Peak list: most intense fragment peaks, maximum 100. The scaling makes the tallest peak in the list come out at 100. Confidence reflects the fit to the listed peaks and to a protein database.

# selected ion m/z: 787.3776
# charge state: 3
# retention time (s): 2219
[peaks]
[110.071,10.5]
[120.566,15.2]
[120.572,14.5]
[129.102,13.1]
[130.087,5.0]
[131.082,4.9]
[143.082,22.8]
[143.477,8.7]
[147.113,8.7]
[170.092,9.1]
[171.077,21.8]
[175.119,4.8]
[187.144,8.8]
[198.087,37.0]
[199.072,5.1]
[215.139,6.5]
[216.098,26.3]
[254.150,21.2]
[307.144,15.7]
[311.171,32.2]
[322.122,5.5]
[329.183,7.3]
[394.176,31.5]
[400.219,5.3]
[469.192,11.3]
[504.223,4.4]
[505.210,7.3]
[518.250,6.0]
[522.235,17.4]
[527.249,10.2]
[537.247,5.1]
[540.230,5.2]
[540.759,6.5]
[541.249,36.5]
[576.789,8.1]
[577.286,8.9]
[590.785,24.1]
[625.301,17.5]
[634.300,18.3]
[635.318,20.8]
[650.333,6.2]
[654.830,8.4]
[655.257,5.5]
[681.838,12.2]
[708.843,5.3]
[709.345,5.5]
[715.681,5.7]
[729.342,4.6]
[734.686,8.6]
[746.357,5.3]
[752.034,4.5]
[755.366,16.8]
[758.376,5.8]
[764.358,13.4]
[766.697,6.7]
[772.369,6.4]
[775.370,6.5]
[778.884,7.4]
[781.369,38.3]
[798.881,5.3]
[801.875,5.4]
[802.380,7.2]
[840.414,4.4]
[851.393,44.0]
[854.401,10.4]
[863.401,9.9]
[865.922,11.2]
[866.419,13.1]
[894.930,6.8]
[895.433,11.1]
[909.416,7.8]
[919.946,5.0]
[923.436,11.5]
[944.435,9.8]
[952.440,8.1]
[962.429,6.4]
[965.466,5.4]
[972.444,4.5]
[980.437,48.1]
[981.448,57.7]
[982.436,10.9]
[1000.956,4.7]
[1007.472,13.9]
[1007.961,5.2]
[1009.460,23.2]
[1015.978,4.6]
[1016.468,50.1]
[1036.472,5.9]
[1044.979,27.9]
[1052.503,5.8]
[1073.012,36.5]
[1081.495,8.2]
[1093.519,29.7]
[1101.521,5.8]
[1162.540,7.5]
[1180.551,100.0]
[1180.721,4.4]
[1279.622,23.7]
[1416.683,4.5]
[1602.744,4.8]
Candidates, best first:
- GTIANDK(+58.01)GEHVSIESEIQSC(+57.02)K (prob. 0.40)
Neutral mass: 2359.111 Da
Fragment matches:
- 1180.551: b_11
- 981.448: y_8 isotope
- 980.437: y_8
- 851.393: y_7
- 781.369: precursor-H2O^3
- 198.087: int. QS-H2O
- 541.249: b_10^2
- 311.171: int. IQS-H2O
- 394.176: y_3
- 1093.519: y_9
- 1044.979: y_18^2
- 216.098: int. QS
- 590.785: b_11^2
- 1279.622: y_11
- 1009.460: y_17^2
- 254.150: b_3-H2O
- 635.318: y_5
- 634.300: b_12^2
- 625.301: b_12-H2O^2
- 522.235: y_4
- 755.366: b_14^2
- 307.144: y_2
- 764.358: y_6
- 129.102: y_1-H2O
- 681.838: b_13-H2O^2
- 895.433: y_15^2 isotope
- 110.071: imm(H)
- 854.401: b_16-H2O^2
- 863.401: b_16^2
- 944.435: b_9
- 187.144: int. TI-CO
- 147.113: y_1
- 734.686: y_19^3
- 1081.495: b_10
- 952.440: y_16^2
- 1162.540: b_11-H2O
- 329.183: int. IQS
- 505.210: y_4-NH3
- 802.380: y_14^2 isotope
- 894.930: y_15^2
- 215.139: int. TI
- 962.429: y_8-H2O
- 1036.472: y_18-NH3^2
- 758.376: b_7
- 1101.521: y_19^2
- 709.345: y_12^2 isotope
- 801.875: y_14^2
- 708.843: y_12^2
- 400.219: int. TIAN
- 746.357: y_6-H2O
- 798.881: b_15^2
- 919.946: b_17^2
- 130.087: y_1-NH3
- 131.082: a_2
- 1602.744: y_14
- 1000.956: y_17-NH3^2
- 1416.683: y_12
- 504.223: y_4-H2O

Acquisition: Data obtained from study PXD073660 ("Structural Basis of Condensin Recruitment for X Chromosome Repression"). Organism(s): Caenorhabditis elegans. Sample conditions: treatment: BS3 cross-linking; dose: 0.5 mM BS3; extract: in-gel trypsin digest of cross-linked bands. Digestion protease: trypsin. The mass spectrometer was Orbitrap Ascend.